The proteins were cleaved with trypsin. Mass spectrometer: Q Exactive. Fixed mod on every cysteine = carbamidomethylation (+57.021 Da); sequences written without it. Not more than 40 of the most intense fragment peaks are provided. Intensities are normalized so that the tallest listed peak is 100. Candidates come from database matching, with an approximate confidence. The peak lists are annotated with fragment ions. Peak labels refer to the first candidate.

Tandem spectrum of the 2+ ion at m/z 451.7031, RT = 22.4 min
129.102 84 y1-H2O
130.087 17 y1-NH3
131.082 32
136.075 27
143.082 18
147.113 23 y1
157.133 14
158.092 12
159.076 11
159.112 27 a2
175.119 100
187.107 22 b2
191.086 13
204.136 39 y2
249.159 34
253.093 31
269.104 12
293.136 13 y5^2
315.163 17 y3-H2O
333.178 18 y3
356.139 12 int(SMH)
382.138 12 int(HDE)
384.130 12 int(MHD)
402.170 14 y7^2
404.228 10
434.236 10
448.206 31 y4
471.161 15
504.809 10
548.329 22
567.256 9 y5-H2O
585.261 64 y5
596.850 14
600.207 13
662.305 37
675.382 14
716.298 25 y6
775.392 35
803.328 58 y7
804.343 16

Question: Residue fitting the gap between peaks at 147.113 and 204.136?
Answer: The spacing of 57.023 matches glycine (G), whose residue mass is 57.021.

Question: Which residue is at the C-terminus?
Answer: It is lysine (K).

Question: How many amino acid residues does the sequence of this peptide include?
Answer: Length: 8 residues.

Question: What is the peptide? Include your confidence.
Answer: VSMHDEGK [0.99]